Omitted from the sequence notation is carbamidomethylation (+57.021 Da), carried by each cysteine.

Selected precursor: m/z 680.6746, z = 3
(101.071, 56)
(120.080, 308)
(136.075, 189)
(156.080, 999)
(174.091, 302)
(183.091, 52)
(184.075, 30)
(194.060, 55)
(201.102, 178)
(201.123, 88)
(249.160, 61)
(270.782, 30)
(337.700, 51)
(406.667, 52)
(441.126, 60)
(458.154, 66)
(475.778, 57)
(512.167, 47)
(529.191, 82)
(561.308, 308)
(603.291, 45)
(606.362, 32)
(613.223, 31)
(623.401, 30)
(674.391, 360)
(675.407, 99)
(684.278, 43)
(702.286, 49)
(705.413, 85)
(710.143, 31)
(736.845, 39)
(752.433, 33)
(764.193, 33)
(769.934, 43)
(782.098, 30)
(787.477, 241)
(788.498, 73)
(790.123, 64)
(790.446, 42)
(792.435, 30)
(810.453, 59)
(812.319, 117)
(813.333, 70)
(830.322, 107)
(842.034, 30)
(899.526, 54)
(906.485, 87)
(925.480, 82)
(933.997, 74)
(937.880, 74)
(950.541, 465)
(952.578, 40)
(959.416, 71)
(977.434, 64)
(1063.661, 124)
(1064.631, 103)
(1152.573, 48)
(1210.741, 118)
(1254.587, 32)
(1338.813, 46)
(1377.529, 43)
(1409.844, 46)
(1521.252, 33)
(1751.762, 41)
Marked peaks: imm. Q 101.071, imm. F 120.080, imm. Y 136.075, a1 201.102, y6²⁺ 337.700, y8²⁺ 475.778, y5 561.308, b5-H2O 613.223, y6 674.391, b6 702.286, y12²⁺ 705.413, y13²⁺ 769.934, y7 787.477, b7-H2O 812.319, b7 830.322, y16²⁺ 906.485, y8 950.541
Proposed peptide: (ac)-WGTDEAQFIYILGNRSK, probability 0.99
Modifications: acetylation on the N-terminus
Elemental formula: C93H138N24O28
Calculated mass: 2039.0112 Da
Error: -4.5 ppm
Cleavages seen: 9 of 16
From protein: Annexin A6 (ANXA6, P08133)
Location: 192-208
Protein's organism: Homo sapiens
Measured neutral mass: 2039.002 Da
Residues whose order the peaks leave open: G2-D4, F8-I9, G13-K17

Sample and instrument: The sample analysed here came from Homo sapiens. Protein cleavage by trypsin. Fragmentation type: HCD.